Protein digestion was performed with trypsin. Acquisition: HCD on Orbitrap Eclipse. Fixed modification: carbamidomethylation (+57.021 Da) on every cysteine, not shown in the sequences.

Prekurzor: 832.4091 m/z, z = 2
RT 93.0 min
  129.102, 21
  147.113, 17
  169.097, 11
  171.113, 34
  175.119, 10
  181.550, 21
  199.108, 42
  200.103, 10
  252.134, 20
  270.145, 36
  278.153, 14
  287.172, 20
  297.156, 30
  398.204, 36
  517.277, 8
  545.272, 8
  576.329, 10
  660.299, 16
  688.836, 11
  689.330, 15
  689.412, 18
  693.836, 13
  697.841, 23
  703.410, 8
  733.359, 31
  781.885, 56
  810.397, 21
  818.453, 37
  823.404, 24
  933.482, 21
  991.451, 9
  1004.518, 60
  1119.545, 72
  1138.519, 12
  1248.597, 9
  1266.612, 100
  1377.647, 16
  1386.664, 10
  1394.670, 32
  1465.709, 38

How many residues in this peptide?
15 amino acid residues.

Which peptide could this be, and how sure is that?
TPAQFDADELRAAMK (99%)

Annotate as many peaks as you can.
- 1266.612: y11+
- 1119.545: y10+
- 1004.518: y9+
- 781.885: y14++
- 199.108: b2+
- 1465.709: y13+
- 818.453: y7+
- 398.204: b4+
- 270.145: b3+
- 171.113: a2+
- 1394.670: y12+
- 733.359: y13++
- 297.156: int. PAQ
- 823.404: parent-H2O++
- 697.841: y12++
- 933.482: y8+
- 129.102: y1-H2O+
- 252.134: b3-H2O+
- 689.412: y6+
- 147.113: y1+
- 1377.647: y12-NH3+
- 660.299: b6+
- 689.330: y12-NH3++
- 278.153: y2+
- 693.836: b13++
- 169.097: int. PA
- 688.836: y12-H2O++
- 1386.664: b13+
- 200.103: int. AQ
- 576.329: y5+
- 1248.597: y11-H2O+
- 517.277: a5+
- 545.272: b5+